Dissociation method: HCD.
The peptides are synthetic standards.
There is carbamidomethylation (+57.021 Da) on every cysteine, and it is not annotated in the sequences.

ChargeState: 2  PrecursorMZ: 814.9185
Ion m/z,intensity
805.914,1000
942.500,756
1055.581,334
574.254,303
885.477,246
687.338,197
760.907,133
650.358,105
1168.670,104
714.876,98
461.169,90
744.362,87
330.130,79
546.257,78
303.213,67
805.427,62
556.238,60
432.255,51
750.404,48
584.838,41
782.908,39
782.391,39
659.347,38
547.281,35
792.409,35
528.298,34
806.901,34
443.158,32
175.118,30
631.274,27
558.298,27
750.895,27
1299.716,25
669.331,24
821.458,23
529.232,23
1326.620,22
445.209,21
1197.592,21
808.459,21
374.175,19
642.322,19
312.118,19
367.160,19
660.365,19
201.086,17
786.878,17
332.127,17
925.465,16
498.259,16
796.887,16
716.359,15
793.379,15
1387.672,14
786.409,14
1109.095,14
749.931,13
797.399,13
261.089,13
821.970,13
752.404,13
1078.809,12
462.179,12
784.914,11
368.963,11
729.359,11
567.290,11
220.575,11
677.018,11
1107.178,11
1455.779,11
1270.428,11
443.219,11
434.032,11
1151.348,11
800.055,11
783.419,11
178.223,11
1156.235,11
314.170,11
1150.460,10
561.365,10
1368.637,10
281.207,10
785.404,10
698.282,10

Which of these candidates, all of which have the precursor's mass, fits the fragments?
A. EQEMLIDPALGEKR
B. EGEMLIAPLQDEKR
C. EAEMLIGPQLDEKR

EAEMLIGPQLDEKR (C). Series b and y, matched ions: 9 for A, 9 for B and 23 for C.

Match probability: 0.99
What each peak is: y1 175.118 | b2 201.086 | EM internal 261.089 | y2 303.213 | b3-H2O 312.118 | b3 330.130 | AEM internal 332.127 | EML internal 374.175 | y3 432.255 | b4-H2O 443.158 | AEML internal 445.209 | b4 461.169 | y9²⁺ 528.298 | a5 546.257 | y4 547.281 | b5-H2O 556.238 | b5 574.254 | y10²⁺ 584.838 | y11²⁺ 650.358 | a6 659.347 | y5 660.365 | b6-H2O 669.331 | b6 687.338 | y12²⁺ 714.876 | a7 716.359 | b7 744.362 | y13²⁺ 750.404 | parent-H2O²⁺ 805.914 | y7 885.477 | y8-NH3 925.465 | y8 942.500 | y9 1055.581 | y10 1168.670 | b11 1197.592 | y11 1299.716 | b12 1326.620